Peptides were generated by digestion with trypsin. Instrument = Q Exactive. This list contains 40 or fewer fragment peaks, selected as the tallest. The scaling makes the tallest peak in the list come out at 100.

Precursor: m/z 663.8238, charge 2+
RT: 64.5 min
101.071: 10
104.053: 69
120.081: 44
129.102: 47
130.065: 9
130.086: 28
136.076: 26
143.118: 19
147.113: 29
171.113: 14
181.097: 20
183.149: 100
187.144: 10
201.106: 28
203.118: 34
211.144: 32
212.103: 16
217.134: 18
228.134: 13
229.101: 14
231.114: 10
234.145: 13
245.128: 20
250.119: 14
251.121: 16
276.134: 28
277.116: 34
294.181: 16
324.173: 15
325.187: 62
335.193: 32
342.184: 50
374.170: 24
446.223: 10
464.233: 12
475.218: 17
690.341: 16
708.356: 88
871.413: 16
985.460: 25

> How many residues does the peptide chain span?
Residues: 11.

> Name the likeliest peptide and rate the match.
{"MPINYPFETSK": 0.99}

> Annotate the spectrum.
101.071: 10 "none"
104.053: 69 "immonium M"
120.081: 44 "immonium F"
129.102: 47 "y1-H2O"
130.065: 9 "none"
130.086: 28 "y1-NH3"
136.076: 26 "immonium Y"
143.118: 19 "none"
147.113: 29 "y1"
171.113: 14 "none"
181.097: 20 "none"
183.149: 100 "int(PI-CO)"
187.144: 10 "none"
201.106: 28 "a2"
203.118: 34 "none"
211.144: 32 "int(PI)"
212.103: 16 "none"
217.134: 18 "int(PF-CO)"
228.134: 13 "int(IN)"
229.101: 14 "b2"
231.114: 10 "none"
234.145: 13 "y2"
245.128: 20 "int(PF)"
250.119: 14 "none"
251.121: 16 "none"
276.134: 28 "none"
277.116: 34 "int(FE)"
294.181: 16 "none"
324.173: 15 "b3-H2O"
325.187: 62 "int(PIN)"
335.193: 32 "y3"
342.184: 50 "b3"
374.170: 24 "int(PFE)"
446.223: 10 "y4-H2O"
464.233: 12 "y4"
475.218: 17 "int(PFET)"
690.341: 16 "y6-H2O"
708.356: 88 "y6"
871.413: 16 "y7"
985.460: 25 "y8"

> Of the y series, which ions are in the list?
y1, y2, y3, y4, y6, y7 and y8.